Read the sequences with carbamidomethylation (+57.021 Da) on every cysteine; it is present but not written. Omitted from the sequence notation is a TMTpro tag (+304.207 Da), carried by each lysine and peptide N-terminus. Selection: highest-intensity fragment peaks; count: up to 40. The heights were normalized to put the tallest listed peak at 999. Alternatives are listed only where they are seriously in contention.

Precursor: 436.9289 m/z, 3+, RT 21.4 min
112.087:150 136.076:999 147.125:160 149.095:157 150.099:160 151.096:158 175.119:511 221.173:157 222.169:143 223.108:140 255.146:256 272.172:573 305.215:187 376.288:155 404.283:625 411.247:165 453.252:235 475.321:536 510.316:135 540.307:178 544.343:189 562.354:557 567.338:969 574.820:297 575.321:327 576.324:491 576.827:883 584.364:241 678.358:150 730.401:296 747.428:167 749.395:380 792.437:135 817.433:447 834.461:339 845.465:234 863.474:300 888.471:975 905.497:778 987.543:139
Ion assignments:
175.119  y1
272.172  y2
584.364  y5
747.428  y6
834.461  y7
905.497  y8
453.252  y8²⁺
404.283  b1
475.321  b2
562.354  b3
255.146  y2-NH3
411.247  y3-NH3
510.316  y4-NH3
567.338  y5-NH3
730.401  y6-NH3
817.433  y7-NH3
888.471  y8-NH3
544.343  b3-H2O
376.288  a1
112.087  immonium R-NH3
136.076  immonium Y
305.215  cleaved tag
Rank 1: VASYGVRPR - 99%
Mods: only the fixed ones | Theoretical neutral mass: 1307.7635 Da | Mass error: +1.1 ppm | Matched intensity: 67% | Bond coverage: 6 of 8 | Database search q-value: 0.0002 | Observed mass: 1307.765 Da | Stretches of unproven order: G5-R7

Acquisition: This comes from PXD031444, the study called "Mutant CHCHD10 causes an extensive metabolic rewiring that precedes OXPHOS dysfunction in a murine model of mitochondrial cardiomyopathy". The sample was obtained from Mus musculus. Sample details: material: heart. Digestion protease: trypsin. Fragmentation by HCD; spectra measured on Orbitrap Fusion Lumos.